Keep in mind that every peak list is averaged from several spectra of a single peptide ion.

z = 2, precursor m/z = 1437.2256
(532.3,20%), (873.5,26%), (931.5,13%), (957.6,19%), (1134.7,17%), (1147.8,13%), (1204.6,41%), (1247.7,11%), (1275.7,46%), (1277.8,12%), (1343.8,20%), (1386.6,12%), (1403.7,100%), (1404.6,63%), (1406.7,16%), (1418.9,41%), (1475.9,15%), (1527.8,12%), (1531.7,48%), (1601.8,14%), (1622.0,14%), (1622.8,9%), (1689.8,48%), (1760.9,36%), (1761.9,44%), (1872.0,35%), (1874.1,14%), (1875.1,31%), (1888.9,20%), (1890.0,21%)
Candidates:
1) [iTRAQ8plex]-MVVSTYQAASGAGAAAMEELVQQTR | 0.90
Calculated monoisotopic mass: 2872.4366 Da | Explained intensity: 71% | Stretches of unproven order: M1-Y6, A9-S10, G11-A12, A16-M17, E19-V21, Q22-R25
Labelled peaks:
(532.3,20%) (y4+), (873.5,26%) (y7+), (931.5,13%) (unassigned), (957.6,19%) (a6+), (1134.7,17%) (unassigned), (1147.8,13%) (unassigned), (1204.6,41%) (y10+), (1247.7,11%) (unassigned), (1275.7,46%) (y11+), (1277.8,12%) (unassigned), (1343.8,20%) (unassigned), (1386.6,12%) (unassigned), (1403.7,100%) (y13+), (1404.6,63%) (y13+ 13C), (1406.7,16%) (unassigned), (1418.9,41%) (unassigned), (1475.9,15%) (unassigned), (1527.8,12%) (b13+), (1531.7,48%) (y15+), (1601.8,14%) (y16-NH3+), (1622.0,14%) (unassigned), (1622.8,9%) (unassigned), (1689.8,48%) (y17+), (1760.9,36%) (y18+), (1761.9,44%) (y18+ 13C), (1872.0,35%) (b17+), (1874.1,14%) (unassigned), (1875.1,31%) (unassigned), (1888.9,20%) (y19+), (1890.0,21%) (y19+ 13C)

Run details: Biological source: Arabidopsis thaliana. Method used for fragmentation: CID. Fragment m/z values are accurate only to about 0.5.